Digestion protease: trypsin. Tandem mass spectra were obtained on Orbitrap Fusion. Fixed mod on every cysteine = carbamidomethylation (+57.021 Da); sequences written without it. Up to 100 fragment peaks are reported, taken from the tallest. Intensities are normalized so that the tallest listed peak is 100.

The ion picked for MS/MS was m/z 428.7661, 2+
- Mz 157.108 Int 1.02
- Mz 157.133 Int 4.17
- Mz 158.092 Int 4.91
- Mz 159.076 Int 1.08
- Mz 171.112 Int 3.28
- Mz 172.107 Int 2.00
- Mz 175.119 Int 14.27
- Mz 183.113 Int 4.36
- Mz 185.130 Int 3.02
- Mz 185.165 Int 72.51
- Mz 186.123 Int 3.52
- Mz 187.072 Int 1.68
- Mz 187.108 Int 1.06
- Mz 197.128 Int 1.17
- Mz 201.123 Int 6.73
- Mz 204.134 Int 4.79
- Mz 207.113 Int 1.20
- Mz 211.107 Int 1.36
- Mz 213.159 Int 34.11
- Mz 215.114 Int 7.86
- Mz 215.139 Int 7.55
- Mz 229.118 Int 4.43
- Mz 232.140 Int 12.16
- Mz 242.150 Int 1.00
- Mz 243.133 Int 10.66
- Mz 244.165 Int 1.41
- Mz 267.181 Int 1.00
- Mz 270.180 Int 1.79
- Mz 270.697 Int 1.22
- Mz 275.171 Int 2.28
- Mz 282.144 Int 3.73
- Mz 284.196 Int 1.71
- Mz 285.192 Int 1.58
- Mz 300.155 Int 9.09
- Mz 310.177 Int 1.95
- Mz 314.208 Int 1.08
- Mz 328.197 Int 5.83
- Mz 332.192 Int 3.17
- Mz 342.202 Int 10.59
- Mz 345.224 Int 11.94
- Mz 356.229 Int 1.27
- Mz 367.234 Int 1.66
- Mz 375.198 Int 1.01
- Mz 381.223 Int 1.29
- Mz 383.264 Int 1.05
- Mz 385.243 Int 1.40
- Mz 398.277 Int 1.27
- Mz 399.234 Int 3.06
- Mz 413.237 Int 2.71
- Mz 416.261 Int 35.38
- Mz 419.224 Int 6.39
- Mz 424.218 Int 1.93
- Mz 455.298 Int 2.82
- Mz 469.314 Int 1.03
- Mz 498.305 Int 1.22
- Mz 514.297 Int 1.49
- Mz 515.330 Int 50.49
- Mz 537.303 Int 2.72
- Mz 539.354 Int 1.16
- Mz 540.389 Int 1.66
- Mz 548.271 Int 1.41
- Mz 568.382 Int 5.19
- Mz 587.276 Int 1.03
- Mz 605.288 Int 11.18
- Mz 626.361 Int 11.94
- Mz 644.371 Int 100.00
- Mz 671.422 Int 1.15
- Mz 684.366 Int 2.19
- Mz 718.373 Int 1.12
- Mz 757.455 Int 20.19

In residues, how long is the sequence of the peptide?
It contains 8 residues.

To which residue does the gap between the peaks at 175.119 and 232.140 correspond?
The residue mass of glycine (G) is 57.021, which matches the gap of 57.021.

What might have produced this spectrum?
VLEVAIGR
Posterior probability: 0.99

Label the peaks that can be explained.
644.371 y6; 185.165 a2; 515.330 y5; 416.261 y4; 213.159 b2; 757.455 y7; 175.119 y1; 232.140 y2; 345.224 y3; 626.361 y6-H2O; 243.133 internal LE; 342.202 b3; 300.155 internal EVA; 215.114 y2-NH3; 215.139 internal LE-CO; 201.123 internal EV-CO; 328.197 y3-NH3; 158.092 y1-NH3; 229.118 internal EV; 282.144 internal EVA-H2O; 171.112 internal VA; 399.234 y4-NH3; 413.237 internal LEVA; 284.196 internal VAI; 211.107 internal EV-H2O; 498.305 y5-NH3; 314.208 a3; 157.108 y1-H2O; 242.150 internal AIG

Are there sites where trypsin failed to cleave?
No missed sites.